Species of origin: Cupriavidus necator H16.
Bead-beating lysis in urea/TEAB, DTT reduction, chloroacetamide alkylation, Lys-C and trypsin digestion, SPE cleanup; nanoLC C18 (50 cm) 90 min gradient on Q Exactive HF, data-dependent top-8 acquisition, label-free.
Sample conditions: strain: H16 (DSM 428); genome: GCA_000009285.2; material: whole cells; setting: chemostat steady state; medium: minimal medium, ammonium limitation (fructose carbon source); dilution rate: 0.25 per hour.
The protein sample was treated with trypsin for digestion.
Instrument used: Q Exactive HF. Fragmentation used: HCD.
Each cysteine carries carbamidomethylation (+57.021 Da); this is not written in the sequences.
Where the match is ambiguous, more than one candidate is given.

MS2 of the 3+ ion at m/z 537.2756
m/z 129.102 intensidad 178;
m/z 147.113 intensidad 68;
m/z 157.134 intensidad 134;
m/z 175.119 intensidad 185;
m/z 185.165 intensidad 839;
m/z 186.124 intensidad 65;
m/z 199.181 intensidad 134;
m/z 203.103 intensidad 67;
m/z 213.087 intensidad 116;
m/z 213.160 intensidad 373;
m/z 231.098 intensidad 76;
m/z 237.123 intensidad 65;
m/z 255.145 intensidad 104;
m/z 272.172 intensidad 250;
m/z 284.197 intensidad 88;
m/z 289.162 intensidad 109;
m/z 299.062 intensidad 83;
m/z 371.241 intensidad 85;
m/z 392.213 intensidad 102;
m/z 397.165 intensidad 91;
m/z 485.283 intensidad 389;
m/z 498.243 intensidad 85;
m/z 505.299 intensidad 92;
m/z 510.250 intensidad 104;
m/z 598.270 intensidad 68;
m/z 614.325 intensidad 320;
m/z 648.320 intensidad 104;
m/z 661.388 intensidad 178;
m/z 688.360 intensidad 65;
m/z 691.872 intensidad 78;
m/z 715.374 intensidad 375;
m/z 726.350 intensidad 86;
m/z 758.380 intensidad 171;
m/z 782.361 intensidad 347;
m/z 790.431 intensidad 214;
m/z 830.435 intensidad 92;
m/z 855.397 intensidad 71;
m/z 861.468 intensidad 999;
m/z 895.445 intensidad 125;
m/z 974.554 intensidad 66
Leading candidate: GMAHITGGGLTENVPR
Conf.: almost certain
Mods: none
Molecular formula: C67H112N22O22S
Monoisotopic mass: 1608.8042 Da
Precursor mass error: +0.5 ppm
Backbone bonds with an ion: 9 of 15
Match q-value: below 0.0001
Species: Cupriavidus necator
Neutral mass: 1608.805 Da
Order not fixed by the main ion series: G1-H4, T6-G9
Fragment ions:
- 175.119: y1
- 186.124: y3^2
- 255.145: y2-NH3
- 272.172: y2
- 371.241: y3
- 397.165: b4
- 485.283: y4
- 510.250: b5
- 614.325: y5
- 715.374: y6
- 782.361: b9
- 895.445: b10